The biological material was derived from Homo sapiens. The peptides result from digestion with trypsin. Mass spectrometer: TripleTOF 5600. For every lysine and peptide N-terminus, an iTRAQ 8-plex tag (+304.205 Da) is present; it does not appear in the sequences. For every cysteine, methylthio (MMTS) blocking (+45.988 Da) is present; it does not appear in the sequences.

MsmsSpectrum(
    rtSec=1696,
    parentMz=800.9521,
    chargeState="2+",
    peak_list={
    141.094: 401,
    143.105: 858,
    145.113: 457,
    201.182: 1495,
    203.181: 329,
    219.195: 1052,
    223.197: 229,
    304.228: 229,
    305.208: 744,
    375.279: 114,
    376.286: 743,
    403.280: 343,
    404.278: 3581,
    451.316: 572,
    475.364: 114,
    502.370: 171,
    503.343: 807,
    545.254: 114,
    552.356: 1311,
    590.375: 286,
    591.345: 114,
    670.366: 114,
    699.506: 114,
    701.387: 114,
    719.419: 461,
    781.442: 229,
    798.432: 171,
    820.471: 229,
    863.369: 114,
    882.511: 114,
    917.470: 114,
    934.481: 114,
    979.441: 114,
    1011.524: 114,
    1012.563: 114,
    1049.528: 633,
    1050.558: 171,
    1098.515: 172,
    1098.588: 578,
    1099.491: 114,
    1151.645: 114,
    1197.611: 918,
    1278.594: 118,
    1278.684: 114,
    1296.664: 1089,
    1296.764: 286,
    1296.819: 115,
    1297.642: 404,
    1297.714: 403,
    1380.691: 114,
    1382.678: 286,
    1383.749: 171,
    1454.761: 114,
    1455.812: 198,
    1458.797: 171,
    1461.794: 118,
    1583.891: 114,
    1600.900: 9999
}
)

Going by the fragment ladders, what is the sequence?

Precursor neutral mass is 1599.890 Da (m/z 800.9521, charge state 2+).

Start at 19.018 (water plus a proton) and follow the y series from the C-terminus:
y1 451.316: +432.298 = K(+304.21)
y2 552.356: +101.040 = T
y4 781.442: +229.086 = possibly D + N
y6 1011.524: +230.082 = possibly E + T
y(n) 1197.611: +186.087 = possibly W, or S + V
Last y ion to whole peptide (MH+): 403.29 = V with the terminal +304.21

Stepping through the b ions from the N-terminus, beginning from a proton (1.007):
b1 404.278: +403.271 = V with the terminal +304.21
b2 503.343: +99.065 = V
b3 590.375: +87.032 = S
b4 719.419: +129.044 = E
b5 820.471: +101.052 = T
b7 1049.528: +229.057 = possibly D + N
Last b ion to whole peptide (MH+, less water): 533.36 = possibly K(+304.21) + T

What the steps support is VVSET[gap 229.057]TK; they leave the rest open.

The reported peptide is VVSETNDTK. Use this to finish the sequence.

The gap of 229.057 is ND, calculated 229.070.
Its calculated mass is 1599.893 Da, and the precursor gives 1599.890.

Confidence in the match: very strong, 99%
Assignments:
- whole tag, 305.208
- a1, 376.286
- b1, 404.278
- y1, 451.316
- b2, 503.343
- y2, 552.356
- b3, 590.375
- b4, 719.419
- y4, 781.442
- b5, 820.471
- b6-NH3, 917.470
- y6, 1011.524
- b7, 1049.528
- y8, 1197.611